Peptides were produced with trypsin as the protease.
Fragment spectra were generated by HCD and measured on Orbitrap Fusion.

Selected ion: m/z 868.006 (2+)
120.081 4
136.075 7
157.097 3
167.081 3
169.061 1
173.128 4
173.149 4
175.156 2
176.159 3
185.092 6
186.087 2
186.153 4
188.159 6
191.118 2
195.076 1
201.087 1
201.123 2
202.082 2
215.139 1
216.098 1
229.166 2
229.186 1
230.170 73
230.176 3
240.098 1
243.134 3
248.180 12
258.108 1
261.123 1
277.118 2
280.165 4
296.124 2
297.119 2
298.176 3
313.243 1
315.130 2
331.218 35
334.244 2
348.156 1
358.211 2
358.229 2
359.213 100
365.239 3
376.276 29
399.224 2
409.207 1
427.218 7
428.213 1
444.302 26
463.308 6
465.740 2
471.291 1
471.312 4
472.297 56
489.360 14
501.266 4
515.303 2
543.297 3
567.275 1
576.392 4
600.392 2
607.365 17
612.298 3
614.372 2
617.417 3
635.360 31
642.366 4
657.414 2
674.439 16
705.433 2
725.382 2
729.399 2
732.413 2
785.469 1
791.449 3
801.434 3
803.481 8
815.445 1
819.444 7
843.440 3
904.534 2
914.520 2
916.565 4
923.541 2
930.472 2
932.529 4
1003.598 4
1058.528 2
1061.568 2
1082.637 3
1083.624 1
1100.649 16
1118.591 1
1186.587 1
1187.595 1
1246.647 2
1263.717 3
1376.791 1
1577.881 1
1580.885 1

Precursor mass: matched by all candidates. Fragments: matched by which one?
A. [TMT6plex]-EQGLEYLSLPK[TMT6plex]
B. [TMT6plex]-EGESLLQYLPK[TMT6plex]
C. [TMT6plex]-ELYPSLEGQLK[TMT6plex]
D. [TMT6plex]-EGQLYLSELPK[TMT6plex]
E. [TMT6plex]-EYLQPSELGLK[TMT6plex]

[TMT6plex]-ELYPSLEGQLK[TMT6plex], labeled C. Count of matched b and y ions: 3 for A, 3 for B, 19 for C, 3 for D and 8 for E.

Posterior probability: 99%
Identified fragments: 136.08 [imm Y] | 157.10 [int(PS-CO)] | 167.08 [int(PS-H2O)] | 173.13 [int(SL-CO)] | 185.09 [int(PS)] | 186.09 [int(GQ)] | 201.12 [int(SL)] | 215.14 [int(LE-CO)] | 230.17 [tag ion] | 243.13 [int(LE)] | 261.12 [int(YP)] | 280.17 [int(PSL-H2O)] | 297.12 [int(EGQ-H2O)] | 298.18 [int(PSL)] | 315.13 [int(EGQ)] | 331.22 [a(1)] | 348.16 [int(YPS)] | 359.21 [b(1)] | 376.28 [y(1)] | 427.22 [int(PSLE)] | 428.21 [int(LEGQ)] | 444.30 [a(2)] | 472.30 [b(2)] | 489.36 [y(2)] | 600.39 [y(3)-NH3] | 607.37 [a(3)] | 612.30 [int(PSLEGQ)] | 617.42 [y(3)] | 635.36 [b(3)] | 657.41 [y(4)-NH3] | 674.44 [y(4)] | 732.41 [b(4)] | 785.47 [y(5)-H2O] | 791.45 [a(5)] | 801.43 [b(5)-H2O] | 803.48 [y(5)] | 819.44 [b(5)] | 904.53 [a(6)] | 914.52 [b(6)-H2O] | 916.57 [y(6)] | 932.53 [b(6)] | 1003.60 [y(7)] | 1061.57 [b(7)] | 1082.64 [y(8)-H2O] | 1083.62 [y(8)-NH3] | 1100.65 [y(8)] | 1118.59 [b(8)] | 1246.65 [b(9)] | 1263.72 [y(9)] | 1376.79 [y(10)]